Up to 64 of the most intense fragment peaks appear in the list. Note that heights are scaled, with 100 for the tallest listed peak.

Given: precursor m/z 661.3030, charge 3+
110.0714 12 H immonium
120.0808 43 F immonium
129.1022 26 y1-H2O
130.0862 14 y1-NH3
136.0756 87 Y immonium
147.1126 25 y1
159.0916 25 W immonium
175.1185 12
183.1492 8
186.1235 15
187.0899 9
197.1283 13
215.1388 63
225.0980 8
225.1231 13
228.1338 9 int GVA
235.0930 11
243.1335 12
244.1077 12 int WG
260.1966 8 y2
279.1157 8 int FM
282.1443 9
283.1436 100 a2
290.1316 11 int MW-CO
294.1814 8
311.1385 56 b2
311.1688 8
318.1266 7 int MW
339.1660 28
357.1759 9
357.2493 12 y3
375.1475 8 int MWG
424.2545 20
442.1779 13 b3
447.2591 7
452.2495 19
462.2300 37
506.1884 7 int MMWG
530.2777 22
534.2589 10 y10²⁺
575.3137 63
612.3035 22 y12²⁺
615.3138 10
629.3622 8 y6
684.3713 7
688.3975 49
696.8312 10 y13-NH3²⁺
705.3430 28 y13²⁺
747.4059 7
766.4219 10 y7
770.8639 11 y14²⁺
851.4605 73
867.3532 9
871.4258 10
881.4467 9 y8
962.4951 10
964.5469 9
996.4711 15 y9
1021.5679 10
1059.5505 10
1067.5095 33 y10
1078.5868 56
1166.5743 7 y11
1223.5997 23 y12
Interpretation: YFMMWGVADDHASNPIK (near certain)
Mods: none
Matched intensity: 51%
Backbone bonds with an ion: 13 of 16
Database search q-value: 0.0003
Observed mass: 1980.887 Da
Order not fixed by the main ion series: Y1-F2, A12-N14

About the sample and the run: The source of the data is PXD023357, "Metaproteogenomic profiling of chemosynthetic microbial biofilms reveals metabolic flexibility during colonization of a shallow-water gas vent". Experimental condition: organism: microbial mat metagenome (Epsilon- and Gammaproteobacteria); material: filamentous microbial biofilm; setting: shallow-water marine gas vent, about 3 m depth; extract: total protein, Laemmli buffer and urea, in-gel trypsin digest; method: label-free nanoLC-MS/MS, C18, Q Exactive HF, data-dependent acquisition. Digestion enzyme: trypsin.